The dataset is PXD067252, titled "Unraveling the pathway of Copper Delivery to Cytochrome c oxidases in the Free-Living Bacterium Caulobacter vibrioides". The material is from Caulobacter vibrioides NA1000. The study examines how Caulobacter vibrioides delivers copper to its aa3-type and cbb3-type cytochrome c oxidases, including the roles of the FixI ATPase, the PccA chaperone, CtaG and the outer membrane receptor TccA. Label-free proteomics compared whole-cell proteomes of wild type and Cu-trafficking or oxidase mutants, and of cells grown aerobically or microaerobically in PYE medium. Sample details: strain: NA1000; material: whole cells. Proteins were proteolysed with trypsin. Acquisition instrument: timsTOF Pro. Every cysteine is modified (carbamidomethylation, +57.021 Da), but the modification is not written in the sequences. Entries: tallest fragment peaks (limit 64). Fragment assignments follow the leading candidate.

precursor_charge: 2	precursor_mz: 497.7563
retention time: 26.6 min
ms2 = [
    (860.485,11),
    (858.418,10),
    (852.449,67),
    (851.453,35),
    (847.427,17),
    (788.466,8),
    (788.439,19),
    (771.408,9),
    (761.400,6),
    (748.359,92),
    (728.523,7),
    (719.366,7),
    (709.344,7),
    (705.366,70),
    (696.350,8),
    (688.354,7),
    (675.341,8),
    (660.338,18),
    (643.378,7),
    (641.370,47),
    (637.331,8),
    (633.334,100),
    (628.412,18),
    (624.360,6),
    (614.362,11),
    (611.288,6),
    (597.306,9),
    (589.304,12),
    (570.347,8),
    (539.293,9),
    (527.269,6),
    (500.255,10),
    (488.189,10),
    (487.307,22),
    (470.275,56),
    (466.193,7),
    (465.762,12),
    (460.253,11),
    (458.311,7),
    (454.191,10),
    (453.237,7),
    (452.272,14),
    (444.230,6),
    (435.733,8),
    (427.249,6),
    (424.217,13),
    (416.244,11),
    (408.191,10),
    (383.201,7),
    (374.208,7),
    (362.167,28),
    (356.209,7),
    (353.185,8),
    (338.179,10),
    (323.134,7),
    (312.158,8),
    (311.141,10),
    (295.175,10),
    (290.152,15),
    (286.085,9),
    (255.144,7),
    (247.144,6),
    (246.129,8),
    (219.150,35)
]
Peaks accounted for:
- b3, 290.152
- y6^2, 353.185
- y3, 374.208
- prec-CH4SO^2, 465.762
- y4-NH3, 470.275
- y4, 487.307
- y6-CH4SO, 641.370
- y6-NH3, 688.354
- y6, 705.366
- y7-CH4SO, 788.439
- y7, 852.449
Candidate sequences:
1. AAFAM[Oxidation]LQAR (likely, 75%)
2. another sequence or form (unlikely, 25%)
Neutral mass: 993.498 Da